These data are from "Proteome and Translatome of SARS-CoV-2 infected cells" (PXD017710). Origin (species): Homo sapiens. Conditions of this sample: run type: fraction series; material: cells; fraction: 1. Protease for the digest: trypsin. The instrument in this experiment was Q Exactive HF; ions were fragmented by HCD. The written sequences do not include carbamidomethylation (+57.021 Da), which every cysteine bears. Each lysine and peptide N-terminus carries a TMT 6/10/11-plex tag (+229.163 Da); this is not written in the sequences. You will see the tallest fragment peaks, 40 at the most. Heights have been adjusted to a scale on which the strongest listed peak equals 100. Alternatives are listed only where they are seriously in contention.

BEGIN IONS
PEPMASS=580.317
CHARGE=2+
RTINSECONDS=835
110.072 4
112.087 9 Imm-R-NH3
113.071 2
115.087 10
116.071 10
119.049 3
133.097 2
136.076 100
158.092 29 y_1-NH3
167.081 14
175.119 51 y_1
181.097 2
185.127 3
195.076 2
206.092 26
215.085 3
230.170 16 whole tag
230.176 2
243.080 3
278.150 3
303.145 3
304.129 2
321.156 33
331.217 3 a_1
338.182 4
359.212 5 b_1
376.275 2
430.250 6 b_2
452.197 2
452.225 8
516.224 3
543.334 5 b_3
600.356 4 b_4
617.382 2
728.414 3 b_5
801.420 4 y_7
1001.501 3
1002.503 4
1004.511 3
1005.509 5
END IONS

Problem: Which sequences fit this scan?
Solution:
* EALGQQER: almost certain, 99%

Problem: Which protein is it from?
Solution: Centrosomal protein of 131 kDa (CEP131, Q9UPN4), residues 764 to 771.

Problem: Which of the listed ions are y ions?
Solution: y1 and y7.

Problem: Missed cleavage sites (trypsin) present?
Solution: Missed sites: 0.